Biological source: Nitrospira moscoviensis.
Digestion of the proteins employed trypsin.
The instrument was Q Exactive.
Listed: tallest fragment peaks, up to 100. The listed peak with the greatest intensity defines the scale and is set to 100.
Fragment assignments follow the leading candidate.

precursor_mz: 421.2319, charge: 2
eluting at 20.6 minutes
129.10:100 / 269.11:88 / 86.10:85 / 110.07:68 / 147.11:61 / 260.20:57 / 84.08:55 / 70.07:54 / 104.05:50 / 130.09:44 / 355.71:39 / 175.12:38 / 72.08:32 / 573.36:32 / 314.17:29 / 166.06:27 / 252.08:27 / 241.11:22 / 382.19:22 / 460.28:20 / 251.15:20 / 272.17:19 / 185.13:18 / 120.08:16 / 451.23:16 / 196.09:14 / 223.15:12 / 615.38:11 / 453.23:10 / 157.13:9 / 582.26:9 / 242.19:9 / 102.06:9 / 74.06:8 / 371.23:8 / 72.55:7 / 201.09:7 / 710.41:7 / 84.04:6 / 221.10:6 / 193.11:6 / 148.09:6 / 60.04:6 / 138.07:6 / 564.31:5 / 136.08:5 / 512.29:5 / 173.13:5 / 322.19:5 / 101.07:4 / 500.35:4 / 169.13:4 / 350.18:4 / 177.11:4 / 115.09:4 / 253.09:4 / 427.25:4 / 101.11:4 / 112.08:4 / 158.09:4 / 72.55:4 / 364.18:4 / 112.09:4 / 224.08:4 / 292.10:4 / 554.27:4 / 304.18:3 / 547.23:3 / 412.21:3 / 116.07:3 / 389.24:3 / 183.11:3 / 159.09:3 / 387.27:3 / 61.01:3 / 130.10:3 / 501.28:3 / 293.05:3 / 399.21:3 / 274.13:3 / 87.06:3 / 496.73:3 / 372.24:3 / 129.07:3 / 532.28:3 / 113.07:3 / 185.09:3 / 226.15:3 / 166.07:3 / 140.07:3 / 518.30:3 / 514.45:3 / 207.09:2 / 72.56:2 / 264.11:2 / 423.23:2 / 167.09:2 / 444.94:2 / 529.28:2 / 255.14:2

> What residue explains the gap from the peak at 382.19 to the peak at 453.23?
The separation is 71.04, consistent with alanine (A) at residue mass 71.04.

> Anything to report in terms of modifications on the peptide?
No reportable modification.

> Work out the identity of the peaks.
147.11 -> y1 | 260.20 -> y2 | 389.24 -> y3 | 460.28 -> y4 | 573.36 -> y5 | 710.41 -> y6 | 355.71 -> y6++ | 269.11 -> b2 | 382.19 -> b3 | 453.23 -> b4 | 582.26 -> b5 | 129.10 -> y1-H2O | 130.09 -> y1-NH3 | 242.19 -> y2-H2O | 371.23 -> y3-H2O | 364.18 -> b3-H2O | 241.11 -> a2 | 157.13 -> internal LA-CO | 185.13 -> internal LA | 201.09 -> internal AE | 223.15 -> internal HL-CO | 251.15 -> internal HL | 314.17 -> internal LAE | 322.19 -> internal HLA | 427.25 -> internal LAEL | 451.23 -> internal HLAE | 84.04 -> Imm-E-H2O | 84.08 -> Imm-K-NH3 | 86.10 -> Imm-L/I | 101.11 -> Imm-K | 102.06 -> Imm-E | 104.05 -> Imm-M | 110.07 -> Imm-H

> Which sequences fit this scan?
  MHLAELK | 99%

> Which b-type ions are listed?
b2, b3, b4 and b5.

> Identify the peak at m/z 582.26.
The peak at m/z 582.26 is the ion b5, which here means the first 5 residues (MHLAE), charge 1+.

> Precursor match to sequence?
Expected m/z 421.2337; deviation -4.2 ppm.